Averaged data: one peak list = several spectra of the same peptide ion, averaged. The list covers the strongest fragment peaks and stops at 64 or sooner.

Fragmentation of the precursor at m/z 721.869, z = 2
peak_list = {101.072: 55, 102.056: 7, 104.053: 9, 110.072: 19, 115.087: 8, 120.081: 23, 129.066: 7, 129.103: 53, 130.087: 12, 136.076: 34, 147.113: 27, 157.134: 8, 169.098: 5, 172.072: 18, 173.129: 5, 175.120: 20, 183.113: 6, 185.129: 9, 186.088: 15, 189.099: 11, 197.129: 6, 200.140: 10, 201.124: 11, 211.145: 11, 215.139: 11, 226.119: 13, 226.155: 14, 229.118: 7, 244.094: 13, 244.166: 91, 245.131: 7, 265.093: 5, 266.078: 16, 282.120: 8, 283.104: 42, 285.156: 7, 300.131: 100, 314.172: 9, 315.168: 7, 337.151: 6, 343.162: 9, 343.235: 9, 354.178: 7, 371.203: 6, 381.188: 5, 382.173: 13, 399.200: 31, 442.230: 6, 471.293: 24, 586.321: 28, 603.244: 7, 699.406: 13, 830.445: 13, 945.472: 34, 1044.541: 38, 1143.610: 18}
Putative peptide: NGQVVDMLN[Deamidated]GAVPK (confidence 99%)
Modified residues: deamidation on N9 | Theoretical neutral mass: 1441.7235 Da | Bonds covered: 11 of 13 | Protein: Thioredoxin 2 (trxC, P0AGG4) | Position in protein: 115-128 | Taxon: Escherichia coli
What each peak is:
b3	300.131
y2	244.166
imm Q	101.072
y1-H2O	129.103
b3-NH3	283.104
y10	1044.541
y9	945.472
b4	399.200
y6	586.321
y1	147.113
y5	471.293
y11	1143.610
b2	172.072
GQ internal	186.088
y2-H2O	226.155
y7	699.406
N[Deamidated]GA internal	244.094
b4-NH3	382.173
y8	830.445
y1-NH3	130.087
LN[Deamidated]-CO internal	201.124
VVD internal	314.172
imm M	104.053
y3	343.235
N[Deamidated]GAV internal	343.162
b3-H2O	282.120
GQV internal	285.156
GA internal	129.066
LN[Deamidated] internal	229.118
ML internal	245.131
VP internal	197.129
a4	371.203
QVVD internal	442.230
b4-H2O	381.188

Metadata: Species of origin: Escherichia coli. Fragmentation mode: HCD.